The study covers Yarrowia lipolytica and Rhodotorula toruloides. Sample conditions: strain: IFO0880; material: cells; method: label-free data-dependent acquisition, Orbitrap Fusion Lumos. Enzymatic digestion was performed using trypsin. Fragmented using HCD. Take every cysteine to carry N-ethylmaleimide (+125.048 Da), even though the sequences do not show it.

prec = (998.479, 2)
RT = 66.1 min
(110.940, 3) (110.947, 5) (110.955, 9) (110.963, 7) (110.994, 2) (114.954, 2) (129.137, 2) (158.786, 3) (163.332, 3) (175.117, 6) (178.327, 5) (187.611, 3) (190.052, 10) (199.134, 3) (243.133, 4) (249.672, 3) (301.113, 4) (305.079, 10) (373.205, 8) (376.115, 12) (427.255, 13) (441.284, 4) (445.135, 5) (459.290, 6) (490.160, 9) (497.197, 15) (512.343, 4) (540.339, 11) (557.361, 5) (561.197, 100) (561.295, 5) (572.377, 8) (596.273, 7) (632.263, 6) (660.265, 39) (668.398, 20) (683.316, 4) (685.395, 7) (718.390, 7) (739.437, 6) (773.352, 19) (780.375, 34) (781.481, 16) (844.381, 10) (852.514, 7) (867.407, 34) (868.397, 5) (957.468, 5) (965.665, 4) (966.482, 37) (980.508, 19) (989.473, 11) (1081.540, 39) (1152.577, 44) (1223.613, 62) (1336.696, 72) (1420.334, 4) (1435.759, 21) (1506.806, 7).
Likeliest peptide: (+42.01)-M(+15.99)DANAVLAATLSPNHQER
Conf.: 99%
Alternative assignments: n/a
Modifications: acetylation on the N-terminus and oxidation on M1
Molecular formula: C82H134N26O30S
Intensity explained: 74%
Cleavages seen: 13 of 17
Observed mass: 1994.943 Da
Residues whose order the peaks leave open: T10-L11, N14-E17
What each peak is:
(110.940, 3)[unassigned] (110.947, 5)[unassigned] (110.955, 9)[unassigned] (110.963, 7)[unassigned] (110.994, 2)[unassigned] (114.954, 2)[unassigned] (129.137, 2)[unassigned] (158.786, 3)[unassigned] (163.332, 3)[unassigned] (175.117, 6)[y1] (178.327, 5)[unassigned] (187.611, 3)[unassigned] (190.052, 10)[b1] (199.134, 3)[unassigned] (243.133, 4)[unassigned] (249.672, 3)[unassigned] (301.113, 4)[int DAN] (305.079, 10)[b2] (373.205, 8)[int ATLS] (376.115, 12)[b3] (427.255, 13)[unassigned] (441.284, 4)[unassigned] (445.135, 5)[unassigned] (459.290, 6)[unassigned] (490.160, 9)[b4] (497.197, 15)[b5-CH4SO] (512.343, 4)[unassigned] (540.339, 11)[unassigned] (557.361, 5)[unassigned] (561.197, 100)[b5] (561.295, 5)[unassigned] (572.377, 8)[unassigned] (596.273, 7)[unassigned] (632.263, 6)[unassigned] (660.265, 39)[b6] (668.398, 20)[unassigned] (683.316, 4)[y5] (685.395, 7)[unassigned] (718.390, 7)[y13++] (739.437, 6)[unassigned] (773.352, 19)[b7] (780.375, 34)[y6] (781.481, 16)[unassigned] (844.381, 10)[b8] (852.514, 7)[unassigned] (867.407, 34)[y7] (868.397, 5)[unassigned] (957.468, 5)[unassigned] (965.665, 4)[unassigned] (966.482, 37)[parent-CH4SO++] (980.508, 19)[unassigned] (989.473, 11)[parent-H2O++] (1081.540, 39)[y9] (1152.577, 44)[y10] (1223.613, 62)[y11] (1336.696, 72)[y12] (1420.334, 4)[unassigned] (1435.759, 21)[y13] (1506.806, 7)[y14].